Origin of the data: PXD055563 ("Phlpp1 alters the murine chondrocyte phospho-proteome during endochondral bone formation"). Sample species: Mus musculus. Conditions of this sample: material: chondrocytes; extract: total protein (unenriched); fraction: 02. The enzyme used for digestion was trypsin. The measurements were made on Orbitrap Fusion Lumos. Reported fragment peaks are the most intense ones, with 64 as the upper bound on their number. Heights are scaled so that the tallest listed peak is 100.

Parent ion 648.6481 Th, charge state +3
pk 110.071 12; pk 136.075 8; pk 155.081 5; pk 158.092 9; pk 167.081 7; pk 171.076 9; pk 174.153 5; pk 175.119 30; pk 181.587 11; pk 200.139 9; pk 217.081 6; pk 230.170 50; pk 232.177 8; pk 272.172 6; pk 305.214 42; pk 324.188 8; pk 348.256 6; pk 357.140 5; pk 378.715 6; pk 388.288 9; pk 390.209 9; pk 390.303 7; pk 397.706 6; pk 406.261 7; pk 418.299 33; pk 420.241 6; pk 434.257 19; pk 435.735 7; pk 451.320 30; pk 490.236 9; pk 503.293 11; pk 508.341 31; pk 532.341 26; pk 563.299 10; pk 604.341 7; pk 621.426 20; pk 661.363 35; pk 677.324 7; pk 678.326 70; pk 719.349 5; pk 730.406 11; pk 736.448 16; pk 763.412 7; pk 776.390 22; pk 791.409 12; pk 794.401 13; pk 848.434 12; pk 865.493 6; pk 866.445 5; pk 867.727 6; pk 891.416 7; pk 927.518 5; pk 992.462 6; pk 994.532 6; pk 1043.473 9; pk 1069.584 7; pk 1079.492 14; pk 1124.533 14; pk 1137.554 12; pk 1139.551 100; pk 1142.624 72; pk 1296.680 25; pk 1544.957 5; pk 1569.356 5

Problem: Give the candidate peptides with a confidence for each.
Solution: {"[+304.2071]-LNDM[+15.9949]ASTDDGTLQSR": 0.99}

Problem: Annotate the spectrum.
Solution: y1-NH3 = 158.092; y1 = 175.119; intact tag = 305.214; y3 = 390.209; a1 = 390.303; b1 = 418.299; y4 = 503.293; b2 = 532.341; y5 = 604.341; y6 = 661.363; b4-CH4SO = 730.406; y7 = 776.390; b4 = 794.401; y8 = 891.416; y9 = 992.462; y10 = 1079.492

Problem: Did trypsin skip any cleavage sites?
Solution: Count: 0.